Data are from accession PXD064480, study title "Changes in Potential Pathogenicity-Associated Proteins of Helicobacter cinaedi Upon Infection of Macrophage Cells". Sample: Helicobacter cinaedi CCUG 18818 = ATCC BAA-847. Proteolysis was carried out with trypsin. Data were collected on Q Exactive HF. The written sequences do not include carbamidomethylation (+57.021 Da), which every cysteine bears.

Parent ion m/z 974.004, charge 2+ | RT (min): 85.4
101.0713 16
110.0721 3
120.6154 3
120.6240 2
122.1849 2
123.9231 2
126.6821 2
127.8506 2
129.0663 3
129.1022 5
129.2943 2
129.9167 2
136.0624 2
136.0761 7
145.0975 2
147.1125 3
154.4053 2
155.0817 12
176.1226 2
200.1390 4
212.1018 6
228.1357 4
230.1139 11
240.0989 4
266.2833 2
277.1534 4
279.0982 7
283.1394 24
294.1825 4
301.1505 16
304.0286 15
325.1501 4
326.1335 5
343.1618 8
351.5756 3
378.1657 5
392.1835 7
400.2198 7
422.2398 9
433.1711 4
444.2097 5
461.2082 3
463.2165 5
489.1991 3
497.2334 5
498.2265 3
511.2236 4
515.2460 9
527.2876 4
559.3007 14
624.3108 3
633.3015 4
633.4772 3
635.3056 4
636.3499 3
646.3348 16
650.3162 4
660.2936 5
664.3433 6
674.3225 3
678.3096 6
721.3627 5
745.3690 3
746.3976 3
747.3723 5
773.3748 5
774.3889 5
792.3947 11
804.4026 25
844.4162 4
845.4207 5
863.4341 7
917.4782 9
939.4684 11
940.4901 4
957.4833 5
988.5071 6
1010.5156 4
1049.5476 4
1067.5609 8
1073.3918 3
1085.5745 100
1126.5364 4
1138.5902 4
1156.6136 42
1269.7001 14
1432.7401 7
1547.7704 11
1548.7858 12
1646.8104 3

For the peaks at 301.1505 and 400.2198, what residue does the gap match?
The observed gap, 99.0693, agrees with the residue mass of valine (V), 99.0684.

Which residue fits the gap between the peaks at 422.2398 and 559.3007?
Gap of 137.0609 observed, consistent with residue mass 137.0589 for histidine (H).

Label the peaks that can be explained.
ion	m/z
y1	147.11
y2	294.18
y4	422.24
y5	559.30
y6	646.33
y7	747.37
y8	804.40
y9	917.48
y10	988.51
y11	1085.57
y12	1156.61
y13	1269.70
y14	1432.74
y15	1547.77
y15++	774.39
b3	301.15
b4	400.22
b5	515.25
b6	678.31
y1-H2O	129.10
y2-NH3	277.15
y11-H2O	1067.56
y12-H2O	1138.59
b2-H2O	155.08
b3-H2O	283.14
b5-H2O	497.23
b5-NH3	498.23
b6-H2O	660.29
b7-H2O	773.37
b8-H2O	844.42
b8-NH3	845.42
a2	145.10
a6	650.32
internal GA	129.07
internal QV-CO	200.14
internal TQ-H2O	212.10
internal QV	228.14
internal TQ	230.11
internal DY	279.10
internal QVD	343.16
internal VDY	378.17
internal DYL	392.18
internal TQVD	444.21
internal DYLA	463.22
Imm-Q	101.07
Imm-H	110.07
Imm-Y	136.08
y15 13C	1548.79

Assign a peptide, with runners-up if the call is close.
ATQVDYLAPAIGTSHGAFK (confidence 0.99)

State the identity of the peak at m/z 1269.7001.
The m/z 1269.7001 peak is y13, meaning the last 13 residues (LAPAIGTSHGAFK), charge 1+.